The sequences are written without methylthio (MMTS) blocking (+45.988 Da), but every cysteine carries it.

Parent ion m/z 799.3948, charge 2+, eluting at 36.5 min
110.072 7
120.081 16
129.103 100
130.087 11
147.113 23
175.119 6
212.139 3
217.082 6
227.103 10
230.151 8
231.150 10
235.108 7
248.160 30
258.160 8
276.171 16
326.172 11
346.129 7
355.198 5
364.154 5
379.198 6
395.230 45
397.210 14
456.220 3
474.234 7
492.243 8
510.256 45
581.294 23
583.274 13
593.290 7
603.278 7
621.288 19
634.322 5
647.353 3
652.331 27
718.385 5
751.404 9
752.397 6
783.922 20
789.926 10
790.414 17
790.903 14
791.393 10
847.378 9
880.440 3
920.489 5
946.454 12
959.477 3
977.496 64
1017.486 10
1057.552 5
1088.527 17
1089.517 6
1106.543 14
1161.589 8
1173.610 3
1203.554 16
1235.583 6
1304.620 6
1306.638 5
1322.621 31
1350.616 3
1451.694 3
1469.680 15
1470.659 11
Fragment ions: 147.113: y(1) +K, 248.160: y(2) +T, 395.230: y(3) +F, 510.256: y(4) +N(deam), 581.294: y(5) +A, 652.331: y(6) +A, 751.404: y(7) +V, 880.440: y(8) +E, 977.496: y(9) +P, 1106.543: y(10) +E, 1235.583: y(11) +E, 1322.621: y(12) +S, 1469.680: y(13) +F, 276.171: b(2) +KF, 492.243: b(4) +SE, 621.288: b(5) +E, 847.378: b(7) +PE, 946.454: b(8) +V, 1017.486: b(9) +A, 1088.527: b(10) +A, 1203.554: b(11) +N(deam), 1350.616: b(12) +F, 129.103: y(1)-18, 130.087: y(1)-17, 230.151: y(2)-18, 634.322: y(6)-18, 959.477: y(9)-18, 1089.517: y(10)-17, 258.160: b(2)-18, 474.234: b(4)-18, 603.278: b(5)-18, 593.290: a(5), 217.082: int(SE), 227.103: int(EP), 235.108: int(FS), 326.172: int(PEV), 364.154: int(FSE), 397.210: int(PEVA), 583.274: int(PEVAAN(deam)), 120.081: immonium F
Best hit: KFSEEPEVAAN(deam)FTK
How sure: secure, 99%
Next best: -
PTMs: deamidation on N11
Molecular formula: C72H108N16O25
Share of listed intensity explained: 79%
Protein: Nucleolar protein 56 (Nop56, Q9D6Z1)
Species: Mus musculus
Order taken from the database: none

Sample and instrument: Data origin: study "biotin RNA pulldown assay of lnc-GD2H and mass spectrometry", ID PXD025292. The analysed material came from Mus musculus. Sample details: strain: C2C12; material: myoblast cell protein extract; treatment: biotinylated lnc-GD2H RNA pulldown; extract: streptavidin RNA pulldown, excised gel band. Peptides were generated by digestion with trypsin. MS instrument: Q Exactive.